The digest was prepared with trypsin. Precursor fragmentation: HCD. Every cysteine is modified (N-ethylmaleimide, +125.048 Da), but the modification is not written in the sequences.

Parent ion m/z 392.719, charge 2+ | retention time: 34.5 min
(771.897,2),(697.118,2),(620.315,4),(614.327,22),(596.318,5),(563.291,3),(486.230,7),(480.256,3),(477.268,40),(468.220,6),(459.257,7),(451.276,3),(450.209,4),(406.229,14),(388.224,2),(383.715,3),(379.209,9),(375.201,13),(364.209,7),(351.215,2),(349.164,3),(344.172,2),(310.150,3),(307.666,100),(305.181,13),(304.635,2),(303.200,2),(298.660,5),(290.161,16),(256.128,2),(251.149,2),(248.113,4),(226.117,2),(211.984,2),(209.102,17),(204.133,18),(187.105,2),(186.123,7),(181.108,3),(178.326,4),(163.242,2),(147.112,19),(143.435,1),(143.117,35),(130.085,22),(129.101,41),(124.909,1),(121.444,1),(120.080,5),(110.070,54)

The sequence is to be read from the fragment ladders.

Precursor m/z 392.719 at 2+ works out to 783.423 Da neutral mass.

y fragments, read from the C-terminus, starting with one water and one proton (19.018):
y1 147.112: +128.094 = K
y2 204.133: +57.021 = G
y3 305.181: +101.048 = T
y4 406.229: +101.048 = T
y5 477.268: +71.039 = A
y6 614.327: +137.059 = H
Final y -> MH+: 170.10 = perhaps A + V, or G + L/I (order unknown)

b series, N-terminal residue first, counted from a proton (1.007):
b ion 379.209: +378.202 = a stretch of undetermined residues
b ion 480.256: +101.047 = T
Beyond the last b ion, up to the whole peptide (MH+, less water): 286.16 = a stretch of undetermined residues

The steps fix [gap 170.10]HATTGK, where a mass stands for residues that they leave open.

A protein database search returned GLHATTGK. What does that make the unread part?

170.10: GL, 170.106 by calculation
Peptide mass: 783.424 Da (calculated).

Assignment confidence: 0.99
Labelled peaks:
110.070,imm. H
129.101,y1-H2O
130.085,y1-NH3
143.117,a2
147.112,y1
181.108,int. HA-CO
186.123,y2-H2O
187.105,y2-NH3
204.133,y2
209.102,int. HA
251.149,int. LH
290.161,b3-H2O
298.660,y6-H2O++
305.181,y3
307.666,y6++
310.150,int. HAT
351.215,a4
364.209,y7++
379.209,b4
383.715,prec-H2O++
388.224,y4-H2O
406.229,y4
459.257,y5-H2O
477.268,y5
480.256,b5
563.291,b6-H2O
596.318,y6-H2O
614.327,y6
620.315,b7-H2O